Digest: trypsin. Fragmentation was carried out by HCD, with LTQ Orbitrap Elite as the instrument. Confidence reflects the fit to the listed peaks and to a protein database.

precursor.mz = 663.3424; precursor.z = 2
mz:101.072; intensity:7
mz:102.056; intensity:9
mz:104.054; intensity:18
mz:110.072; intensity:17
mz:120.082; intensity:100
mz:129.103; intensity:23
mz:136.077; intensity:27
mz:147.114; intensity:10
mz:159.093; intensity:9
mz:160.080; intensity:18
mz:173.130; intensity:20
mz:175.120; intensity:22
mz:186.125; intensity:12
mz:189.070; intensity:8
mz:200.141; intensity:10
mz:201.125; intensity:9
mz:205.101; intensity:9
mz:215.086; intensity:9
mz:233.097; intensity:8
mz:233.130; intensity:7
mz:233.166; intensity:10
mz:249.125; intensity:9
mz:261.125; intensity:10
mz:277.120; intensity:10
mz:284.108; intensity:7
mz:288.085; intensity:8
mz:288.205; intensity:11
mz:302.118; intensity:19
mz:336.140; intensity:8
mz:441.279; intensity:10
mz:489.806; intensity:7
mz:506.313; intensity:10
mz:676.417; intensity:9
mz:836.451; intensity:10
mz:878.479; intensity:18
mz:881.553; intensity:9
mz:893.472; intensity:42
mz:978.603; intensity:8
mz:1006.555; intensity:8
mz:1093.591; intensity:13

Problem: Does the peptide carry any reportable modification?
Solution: Yes. Modification list: carbamidomethylation on C6.

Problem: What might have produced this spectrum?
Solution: MTSIGC[+57.0215]AVAFLR
Chance of being right: 0.99

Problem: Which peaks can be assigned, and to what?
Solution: {"imm. F": 120.082, "y8": 893.472, "y1": 175.120, "internal SI-CO": 173.130, "b3-H2O": 302.118, "imm. M": 104.054, "y10": 1093.591, "y2": 288.205, "y4": 506.313, "y7": 836.451, "a2": 205.101, "internal SI": 201.125, "b2-H2O": 215.086, "y6": 676.417, "b2": 233.097, "y9": 1006.555}

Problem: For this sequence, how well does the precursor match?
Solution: Theoretical m/z 663.3389; mass error +5.3 ppm.

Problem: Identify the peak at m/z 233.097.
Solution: m/z: 233.097 | Ion: b2 | Description: the first 2 residues (MT), charge 1+

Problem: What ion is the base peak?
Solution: The annotation at m/z 120.082 is imm. F, which stands for the immonium ion of phenylalanine.

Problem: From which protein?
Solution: Arf family guanine nucleotide exchange factor (SEC7, Q5ANF9), residues 636 to 647.